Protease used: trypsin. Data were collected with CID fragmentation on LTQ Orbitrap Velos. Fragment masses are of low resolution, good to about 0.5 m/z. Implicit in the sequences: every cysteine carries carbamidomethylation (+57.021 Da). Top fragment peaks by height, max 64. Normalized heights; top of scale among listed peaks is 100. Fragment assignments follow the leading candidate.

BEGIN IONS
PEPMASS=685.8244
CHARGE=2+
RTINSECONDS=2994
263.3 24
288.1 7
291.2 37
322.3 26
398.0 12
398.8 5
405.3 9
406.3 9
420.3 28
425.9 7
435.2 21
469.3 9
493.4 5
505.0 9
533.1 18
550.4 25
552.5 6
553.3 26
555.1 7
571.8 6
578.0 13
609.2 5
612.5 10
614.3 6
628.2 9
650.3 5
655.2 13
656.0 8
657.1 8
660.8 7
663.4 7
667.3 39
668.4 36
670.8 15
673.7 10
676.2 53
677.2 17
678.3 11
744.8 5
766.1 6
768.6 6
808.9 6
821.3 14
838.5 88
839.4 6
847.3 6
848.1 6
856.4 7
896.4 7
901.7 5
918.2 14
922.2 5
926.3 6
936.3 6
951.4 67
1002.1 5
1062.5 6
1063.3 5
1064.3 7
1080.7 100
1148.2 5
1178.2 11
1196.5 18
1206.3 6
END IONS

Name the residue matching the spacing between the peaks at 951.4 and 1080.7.
Difference 129.3, in line with glutamate (E) (residue mass 129.0).

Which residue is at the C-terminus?
It is arginine (R).

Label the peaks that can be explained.
322.3 = y2 +FR, 435.2 = y3 +L, 550.4 = y4 +D, 838.5 = y6 +CQ, 951.4 = y7 +L, 1080.7 = y8 +E, 612.5 = y9++ +E(me), 291.2 = b2 +FE(me), 420.3 = b3 +E, 533.1 = b4 +L, 821.3 = b6 +CQ, 936.3 = b7 +D, 1196.5 = b9 +LF, 1062.5 = y8-H2O, 263.3 = a2, 839.4 = y6 iso1

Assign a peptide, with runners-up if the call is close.
#1 FE(me)ELCQDLFR: 0.90

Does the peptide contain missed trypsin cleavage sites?
None present.

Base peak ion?
For m/z 1080.7, the assignment is y8: the last 8 residues (ELCQDLFR), charge 1+.

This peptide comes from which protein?
Mitochondrial escape protein 2 (BN1723_002633, A0A0G4LG41), residues 1254 to 1263; the same sequence is also encoded elsewhere (other genes: 3).